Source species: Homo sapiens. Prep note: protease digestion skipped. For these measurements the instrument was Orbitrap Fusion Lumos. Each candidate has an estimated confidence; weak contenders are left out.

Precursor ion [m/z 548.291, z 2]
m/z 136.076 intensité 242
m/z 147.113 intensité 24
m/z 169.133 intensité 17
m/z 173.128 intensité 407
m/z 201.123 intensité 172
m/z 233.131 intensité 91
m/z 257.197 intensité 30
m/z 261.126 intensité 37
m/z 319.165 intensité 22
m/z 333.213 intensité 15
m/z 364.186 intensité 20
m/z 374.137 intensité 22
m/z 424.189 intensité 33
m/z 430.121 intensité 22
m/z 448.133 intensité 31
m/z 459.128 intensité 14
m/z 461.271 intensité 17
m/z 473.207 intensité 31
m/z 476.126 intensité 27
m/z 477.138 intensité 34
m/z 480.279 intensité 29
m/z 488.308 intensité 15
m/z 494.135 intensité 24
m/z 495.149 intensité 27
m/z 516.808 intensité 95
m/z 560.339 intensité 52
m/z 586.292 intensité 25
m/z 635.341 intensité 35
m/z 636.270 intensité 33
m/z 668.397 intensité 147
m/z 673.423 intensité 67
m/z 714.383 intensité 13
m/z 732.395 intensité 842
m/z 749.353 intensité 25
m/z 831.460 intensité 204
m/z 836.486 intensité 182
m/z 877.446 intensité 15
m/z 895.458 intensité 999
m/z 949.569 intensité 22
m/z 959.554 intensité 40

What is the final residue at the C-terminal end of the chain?
K, lysine.

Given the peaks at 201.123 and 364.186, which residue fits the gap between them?
Here the gap is 163.063, a match for tyrosine (Y) with its residue mass of 163.063.

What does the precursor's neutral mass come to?
The neutral mass is 1094.567 Da, from (m/z − 1.00728) × 2.

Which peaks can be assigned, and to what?
y1 (147.113) | y4 (488.308) | y5 (635.341) | y6 (732.395) | y7 (895.458) | b2 (201.123) | b3 (364.186) | y6-CH4SO (668.397) | y6-H2O (714.383) | y7-CH4SO (831.460) | y7-H2O (877.446) | a2 (173.128) | internal PM(+15.99)E (374.137) | internal PM(+15.99)EV (473.207) | internal PM(+15.99)EVL (586.292) | imm(Y) (136.076)

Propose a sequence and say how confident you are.
SIYPM(+15.99)EVLK (near certain, 99%)

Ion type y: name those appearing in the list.
y1, y4, y5, y6 and y7.